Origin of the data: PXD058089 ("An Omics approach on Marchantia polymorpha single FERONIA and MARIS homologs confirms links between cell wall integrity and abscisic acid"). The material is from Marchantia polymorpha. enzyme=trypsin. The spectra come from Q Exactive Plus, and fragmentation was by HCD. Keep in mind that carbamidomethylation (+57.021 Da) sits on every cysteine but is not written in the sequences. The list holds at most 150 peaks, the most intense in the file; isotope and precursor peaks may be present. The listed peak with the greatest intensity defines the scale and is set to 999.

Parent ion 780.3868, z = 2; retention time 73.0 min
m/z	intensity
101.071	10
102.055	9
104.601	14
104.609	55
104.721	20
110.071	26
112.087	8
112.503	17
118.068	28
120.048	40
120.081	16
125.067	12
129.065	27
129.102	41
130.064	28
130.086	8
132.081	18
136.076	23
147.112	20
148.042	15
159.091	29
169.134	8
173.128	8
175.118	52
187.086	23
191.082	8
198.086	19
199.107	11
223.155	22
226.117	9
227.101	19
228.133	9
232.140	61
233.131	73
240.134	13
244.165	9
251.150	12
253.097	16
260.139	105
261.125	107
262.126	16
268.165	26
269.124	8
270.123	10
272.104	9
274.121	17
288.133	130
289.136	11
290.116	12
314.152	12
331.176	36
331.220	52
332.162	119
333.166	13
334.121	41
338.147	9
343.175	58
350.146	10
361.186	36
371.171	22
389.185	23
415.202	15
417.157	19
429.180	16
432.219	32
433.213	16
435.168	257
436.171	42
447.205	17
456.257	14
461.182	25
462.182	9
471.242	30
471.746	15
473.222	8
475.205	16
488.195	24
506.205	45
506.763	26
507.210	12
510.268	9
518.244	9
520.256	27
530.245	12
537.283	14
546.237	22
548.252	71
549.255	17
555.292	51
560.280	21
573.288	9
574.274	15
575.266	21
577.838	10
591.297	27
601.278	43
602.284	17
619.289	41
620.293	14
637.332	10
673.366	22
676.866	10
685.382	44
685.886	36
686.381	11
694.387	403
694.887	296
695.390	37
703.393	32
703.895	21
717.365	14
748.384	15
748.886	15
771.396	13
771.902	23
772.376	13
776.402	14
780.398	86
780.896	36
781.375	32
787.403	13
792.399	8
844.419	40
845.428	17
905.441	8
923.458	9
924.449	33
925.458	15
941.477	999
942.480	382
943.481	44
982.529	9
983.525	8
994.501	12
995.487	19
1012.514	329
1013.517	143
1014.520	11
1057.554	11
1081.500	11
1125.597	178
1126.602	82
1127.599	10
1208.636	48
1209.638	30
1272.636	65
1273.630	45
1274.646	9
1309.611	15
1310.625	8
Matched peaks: 175.118 (y1), 232.140 (y2), 361.186 (y3), 432.219 (y4), 560.280 (y5), 673.366 (y6), 787.403 (y7), 844.419 (y8), 941.477 (y9), 471.242 (y9++), 1012.514 (y10), 506.763 (y10++), 1125.597 (y11), 1272.636 (y12), 288.133 (b2), 435.168 (b3), 548.252 (b4), 619.289 (b5), 343.175 (y3-H2O), 923.458 (y9-H2O), 924.449 (y9-NH3), 994.501 (y10-H2O), 995.487 (y10-NH3), 1208.636 (y12-CH4SO), 270.123 (b2-H2O), 371.171 (b3-CH4SO), 417.157 (b3-H2O), 530.245 (b4-H2O), 555.292 (b5-CH4SO), 601.278 (b5-H2O), 260.139 (a2), 520.256 (a4), 591.297 (a5), 748.384 (parent-CH4SO++), 226.117 (int APG), 228.133 (int NL), 233.131 (int M[Oxidation]I-CO), 261.125 (int M[Oxidation]I), 269.124 (int PGN), 332.162 (int M[Oxidation]IA), 334.121 (int WM[Oxidation]), 447.205 (int WM[Oxidation]I), 510.268 (int PGNLQ), 518.244 (int WM[Oxidation]IA), 101.071 (imm(Q)), 102.055 (imm(E)), 112.087 (imm(R-NH3)), 159.091 (imm(W)), 262.126 (int M[Oxidation]I 13C), 289.136 (b2 13C), 333.166 (int M[Oxidation]IA 13C), 436.171 (b3 13C), 471.746 (y9++ 13C), 549.255 (b4 13C), 602.284 (b5-H2O 13C), 620.293 (b5 13C), 748.886 (parent-CH4SO++ 13C), 845.428 (y8 13C), 925.458 (y9-NH3 13C), 942.480 (y9 13C), 943.481 (y9 13C2), 1013.517 (y10 13C), 1014.520 (y10 13C2), 1126.602 (y11 13C), 1127.599 (y11 13C2), 1209.638 (y12-CH4SO 13C), 1273.630 (y12 13C)
Top hit: TWM[Oxidation]IAPGNLQAEGR, 99%
Modifications: oxidation on M3
Chemical formula: C67H106N20O21S
Share of listed intensity explained: 65%
Bonds covered: 12 of 13
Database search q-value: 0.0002
Protein: Probable glutamyl endopeptidase, chloroplastic (Mp_5g14730, A0AAF6BIF1)
Protein's organism: Marchantia polymorpha
Observed mass: 1558.759 Da
Order taken from the database: T1-W2